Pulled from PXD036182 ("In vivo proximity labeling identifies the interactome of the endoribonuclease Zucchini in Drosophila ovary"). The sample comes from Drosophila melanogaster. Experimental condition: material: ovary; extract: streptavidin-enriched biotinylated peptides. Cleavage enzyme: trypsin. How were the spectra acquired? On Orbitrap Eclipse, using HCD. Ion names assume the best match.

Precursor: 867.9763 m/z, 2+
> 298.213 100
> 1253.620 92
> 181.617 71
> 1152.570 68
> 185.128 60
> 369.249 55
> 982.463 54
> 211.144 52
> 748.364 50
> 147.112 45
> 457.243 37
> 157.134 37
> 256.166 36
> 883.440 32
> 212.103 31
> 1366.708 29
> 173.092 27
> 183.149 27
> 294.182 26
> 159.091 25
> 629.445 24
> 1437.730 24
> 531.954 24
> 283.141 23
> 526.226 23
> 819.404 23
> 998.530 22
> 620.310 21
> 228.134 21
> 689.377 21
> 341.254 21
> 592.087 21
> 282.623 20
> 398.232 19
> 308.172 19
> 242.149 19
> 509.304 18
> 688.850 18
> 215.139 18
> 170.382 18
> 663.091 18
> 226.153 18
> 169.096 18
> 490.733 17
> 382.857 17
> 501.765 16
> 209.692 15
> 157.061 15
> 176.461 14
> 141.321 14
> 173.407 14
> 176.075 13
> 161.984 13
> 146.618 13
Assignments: y1 147.112, y2 294.182, y3 457.243, y4 620.310, y6 748.364, y7 819.404, y8 982.463, y10 1152.570, y11 1253.620, y12 1366.708, y13 1437.730, b2 185.128, b3 298.213, b4 369.249, a2 157.134, a4 341.254, internal-LT 215.139
Sequence: ALLALTGIYAGAYYFK
Reliability: 0.99
Theoretical neutral mass: 1733.9392 Da | Precursor mass error: -0.7 ppm | Explained intensity: 48% | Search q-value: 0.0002